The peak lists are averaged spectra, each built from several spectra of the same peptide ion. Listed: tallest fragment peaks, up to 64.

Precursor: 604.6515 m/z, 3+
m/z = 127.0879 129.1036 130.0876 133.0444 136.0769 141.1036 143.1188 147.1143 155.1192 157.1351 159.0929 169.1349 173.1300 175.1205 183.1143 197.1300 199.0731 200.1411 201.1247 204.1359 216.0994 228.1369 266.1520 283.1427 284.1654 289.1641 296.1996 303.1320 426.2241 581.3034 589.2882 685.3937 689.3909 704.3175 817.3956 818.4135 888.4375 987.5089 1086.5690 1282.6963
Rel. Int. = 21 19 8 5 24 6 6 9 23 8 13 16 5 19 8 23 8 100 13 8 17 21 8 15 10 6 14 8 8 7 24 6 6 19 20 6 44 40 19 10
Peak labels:
175.1205	y1
289.1641	y2
426.2241	y3
589.2882	y4
704.3175	y5
817.3956	y6
888.4375	y7
987.5089	y8
1086.5690	y9
1282.6963	y11
228.1369	b2
200.1411	a2
169.1349	internal-PV-CO
173.1300	internal-VT-CO
183.1143	internal-VT-H2O
197.1300	internal-PV
201.1247	internal-VT
216.0994	internal-TN
266.1520	internal-SPV-H2O
284.1654	internal-SPV
296.1996	internal-PVV
303.1320	internal-TNS
136.0769	Y immonium
Best candidate: [+57.0215]-AVTNSPVVVALDYHNR, 0.99
PTMs: carbamidomethylation on the N-terminus
Calculated mass: 1810.9326 Da
Matched intensity: 73%
Backbone bonds with an ion: 11 of 15
Protein match: Orotidine 5'-phosphate decarboxylase (pyrF, P08244)
Taxon: Escherichia coli
Residues whose order the peaks leave open: A1-V2, T3-S5, P6-V7

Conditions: Sample from Escherichia coli. Fragmentation mode: HCD.